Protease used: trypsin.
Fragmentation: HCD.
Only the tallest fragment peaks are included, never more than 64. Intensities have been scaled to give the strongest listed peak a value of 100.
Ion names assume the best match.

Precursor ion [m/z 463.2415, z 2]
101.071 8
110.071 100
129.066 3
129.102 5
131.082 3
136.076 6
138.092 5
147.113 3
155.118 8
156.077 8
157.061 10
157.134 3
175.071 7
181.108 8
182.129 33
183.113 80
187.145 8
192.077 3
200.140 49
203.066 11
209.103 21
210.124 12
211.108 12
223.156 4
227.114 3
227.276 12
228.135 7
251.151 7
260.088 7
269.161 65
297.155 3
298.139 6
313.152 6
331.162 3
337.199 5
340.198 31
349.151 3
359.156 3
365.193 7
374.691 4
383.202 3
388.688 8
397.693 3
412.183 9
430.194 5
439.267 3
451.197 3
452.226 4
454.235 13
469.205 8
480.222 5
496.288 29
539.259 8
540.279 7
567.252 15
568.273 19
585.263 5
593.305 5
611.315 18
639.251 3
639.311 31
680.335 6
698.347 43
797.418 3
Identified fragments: 269.161 = y2 +HI, 340.198 = y3 +A, 439.267 = y4 +V, 496.288 = y5 +G, 611.315 = y6 +D, 698.347 = y7 +S, 797.418 = y8 +V, 228.135 = b2 +QV, 430.194 = b4 +SD, 397.693 = b8++, 251.151 = y2-H2O, 593.305 = y6-H2O, 680.335 = y7-H2O, 210.124 = b2-H2O, 211.108 = b2-NH3, 297.155 = b3-H2O, 298.139 = b3-NH3, 412.183 = b4-H2O, 469.205 = b5-H2O, 568.273 = b6-H2O, 639.311 = b7-H2O, 388.688 = b8-H2O++, 101.071 = a1, 200.140 = a2, 454.235 = prec-H2O++, 175.071 = SD-CO internal, 181.108 = AH-CO internal, 203.066 = SD internal, 209.103 = AH internal, 260.088 = SDG internal, 359.156 = VSDG internal, 365.193 = GVAH internal, 110.071 = H immonium
Rank 1: QVSDGVAHI (0.99)
PTMs: none | Formula: C39H64N12O14 | Bond coverage: 8 of 8 | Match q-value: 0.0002 | Neutral mass: 924.468 Da | Cleavage: one end was not made by the enzyme